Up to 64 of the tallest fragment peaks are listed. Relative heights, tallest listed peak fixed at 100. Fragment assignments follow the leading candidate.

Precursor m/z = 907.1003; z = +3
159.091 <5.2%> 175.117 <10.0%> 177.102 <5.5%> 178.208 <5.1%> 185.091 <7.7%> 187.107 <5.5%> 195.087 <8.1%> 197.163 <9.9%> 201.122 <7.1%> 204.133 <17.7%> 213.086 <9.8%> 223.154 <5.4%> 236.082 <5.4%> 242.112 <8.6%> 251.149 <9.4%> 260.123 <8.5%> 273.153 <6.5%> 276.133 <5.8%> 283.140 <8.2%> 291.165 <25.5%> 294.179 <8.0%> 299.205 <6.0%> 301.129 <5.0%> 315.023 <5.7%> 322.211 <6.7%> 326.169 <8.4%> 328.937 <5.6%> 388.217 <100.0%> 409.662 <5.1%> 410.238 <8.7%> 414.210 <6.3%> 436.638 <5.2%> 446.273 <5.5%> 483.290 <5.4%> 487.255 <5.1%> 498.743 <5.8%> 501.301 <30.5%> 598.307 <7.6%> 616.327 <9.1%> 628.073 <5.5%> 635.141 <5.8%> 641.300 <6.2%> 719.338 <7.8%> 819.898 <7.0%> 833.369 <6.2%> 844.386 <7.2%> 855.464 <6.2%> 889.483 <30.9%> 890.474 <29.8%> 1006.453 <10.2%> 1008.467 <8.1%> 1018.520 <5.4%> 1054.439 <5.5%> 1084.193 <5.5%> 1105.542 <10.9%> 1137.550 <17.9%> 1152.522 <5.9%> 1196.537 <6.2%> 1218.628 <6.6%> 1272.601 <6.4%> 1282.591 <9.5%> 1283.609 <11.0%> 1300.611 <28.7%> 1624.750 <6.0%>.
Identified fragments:
imm. W: 159.091
internal PS: 185.091
y2-NH3+: 187.107
internal SL: 201.122
y2+: 204.133
internal HL-CO: 223.154
internal PSG: 242.112
internal HL: 251.149
y3-H2O+: 273.153
y3+: 291.165
b3+: 299.205
internal YH: 301.129
internal DLP: 326.169
y4+: 388.217
internal LYH: 414.210
b4+: 446.273
y5-H2O+: 483.290
y5+: 501.301
y6+: 616.327
b12++: 719.338
b9-H2O+: 1006.453
y10-CH4SO+: 1018.520
y11-CH4SO+: 1105.542
b10+: 1137.550
y11-NH3+: 1152.522
y12-CH4SO+: 1218.628
b11-H2O+: 1282.591
b11+: 1300.611
Best candidate: KLGFDW(diox)ASSLYHLSYGM(ox)VDLPSGK, less likely, 35%
Precursor neutral mass: 2718.279 Da

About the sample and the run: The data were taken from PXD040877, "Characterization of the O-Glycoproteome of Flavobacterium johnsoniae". The sample under study is from Flavobacterium johnsoniae UW101. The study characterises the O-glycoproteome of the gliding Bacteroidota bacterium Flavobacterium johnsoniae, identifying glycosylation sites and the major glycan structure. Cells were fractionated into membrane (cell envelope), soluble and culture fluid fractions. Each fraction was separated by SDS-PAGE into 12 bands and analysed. Conditions of this sample: strain: UW101; material: soluble fraction; extract: SDS-PAGE gel bands, trypsin digest. The digestion used trypsin. Note that the instrument was Orbitrap Fusion Lumos.